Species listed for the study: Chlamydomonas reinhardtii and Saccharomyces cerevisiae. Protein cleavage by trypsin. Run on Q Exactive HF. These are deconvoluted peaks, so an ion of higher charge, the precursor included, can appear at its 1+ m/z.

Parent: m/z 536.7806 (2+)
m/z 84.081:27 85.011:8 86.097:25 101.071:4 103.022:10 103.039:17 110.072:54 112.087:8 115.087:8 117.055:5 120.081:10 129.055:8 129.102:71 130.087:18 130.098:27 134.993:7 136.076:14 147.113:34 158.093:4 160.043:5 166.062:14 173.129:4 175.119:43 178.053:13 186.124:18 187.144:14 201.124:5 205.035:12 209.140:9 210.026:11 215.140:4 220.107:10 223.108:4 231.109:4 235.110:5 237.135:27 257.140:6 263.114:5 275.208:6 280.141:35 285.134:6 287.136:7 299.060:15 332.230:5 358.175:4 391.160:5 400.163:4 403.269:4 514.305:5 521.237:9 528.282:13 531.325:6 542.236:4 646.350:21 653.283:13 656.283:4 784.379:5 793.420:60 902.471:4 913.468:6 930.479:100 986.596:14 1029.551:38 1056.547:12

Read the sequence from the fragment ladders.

Precursor m/z = 536.7806, charge = 2+, neutral mass = 1071.547 Da.

The y-ion series, read from the C-terminus, with a start of 19.018 (water plus a proton):
y1 147.113: +128.095 = K
y2 275.208: +128.095 = K
y3 332.230: +57.022 = G
y4 403.269: +71.039 = A
y5 531.325: +128.056 = Q
y6 646.350: +115.025 = D
y7 793.420: +147.070 = F
y8 930.479: +137.059 = H
Spacing between the final y ion and MH+: 142.07 = maybe A + A

b series (read from the N-terminus; start 1.007, a proton):
b 280.141: +279.134 = residues left unassigned
b 542.236: +262.095 = perhaps D + F, or M + M (order unknown)

Putting the steps together: <gap 142.07>HFDQAGKK. This is not a full sequence.

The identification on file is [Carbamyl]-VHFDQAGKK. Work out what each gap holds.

[Carbamyl]-V accounts for the 142.07 gap (calc. 142.074).
Whole peptide: calculated 1071.546 Da, measured 1071.547.

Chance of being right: 90%
Peak assignments: 84.08 is immonium K-NH3; 101.07 is immonium Q; 110.07 is immonium H; 115.09 is a1; 120.08 is immonium F; 129.10 is y1-H2O; 130.09 is y1-NH3; 147.11 is y1; 275.21 is y2; 280.14 is b2; 332.23 is y3; 391.16 is internal-FDQ; 400.16 is internal-HFD; 403.27 is y4; 531.33 is y5; 542.24 is b4; 646.35 is y6; 793.42 is y7; 930.48 is y8